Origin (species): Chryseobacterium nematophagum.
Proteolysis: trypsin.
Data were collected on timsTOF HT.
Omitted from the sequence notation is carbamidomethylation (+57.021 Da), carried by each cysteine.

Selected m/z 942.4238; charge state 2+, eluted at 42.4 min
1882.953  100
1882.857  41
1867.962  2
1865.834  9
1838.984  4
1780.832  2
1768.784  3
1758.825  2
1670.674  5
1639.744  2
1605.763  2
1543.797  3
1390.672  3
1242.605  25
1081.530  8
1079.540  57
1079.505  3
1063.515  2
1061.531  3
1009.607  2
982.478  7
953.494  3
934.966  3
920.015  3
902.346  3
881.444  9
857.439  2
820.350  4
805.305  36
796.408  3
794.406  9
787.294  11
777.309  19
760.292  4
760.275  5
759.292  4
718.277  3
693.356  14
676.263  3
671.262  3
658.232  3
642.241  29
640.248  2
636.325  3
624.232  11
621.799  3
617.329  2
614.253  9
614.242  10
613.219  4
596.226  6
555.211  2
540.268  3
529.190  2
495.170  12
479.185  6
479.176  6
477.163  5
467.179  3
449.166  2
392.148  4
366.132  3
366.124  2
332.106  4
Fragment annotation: 636.325 y(5), 693.356 y(6) +G, 794.406 y(7) +T, 881.444 y(8) +S, 982.478 y(9) +T, 1079.540 y(10) +P, 540.268 y(10)^2+, 1242.605 y(11) +Y, 621.799 y(11)^2+, 366.132 b(3) +YSD, 495.170 b(4) +E, 642.241 b(5) +F, 805.305 b(6) +Y, 902.346 b(7) +P, 1061.531 y(10)-H2O, 477.163 b(4)-H2O, 624.232 b(5)-H2O, 787.294 b(6)-H2O, 467.179 a(4), 614.242 a(5), 777.309 a(6), 332.106 int SDE, 392.148 int DEF, 479.176 int SDEF, 555.211 int DEFY
Peptide call: YSDEFYPTSTGDNFIK - high
Modifications: none
Theoretical neutral mass: 1882.8261 Da
Error: +3.7 ppm
Bonds covered: 9 of 15
Measured neutral mass: 1882.833 Da
Order not shown by the fragments: Y1-D3, D12-K16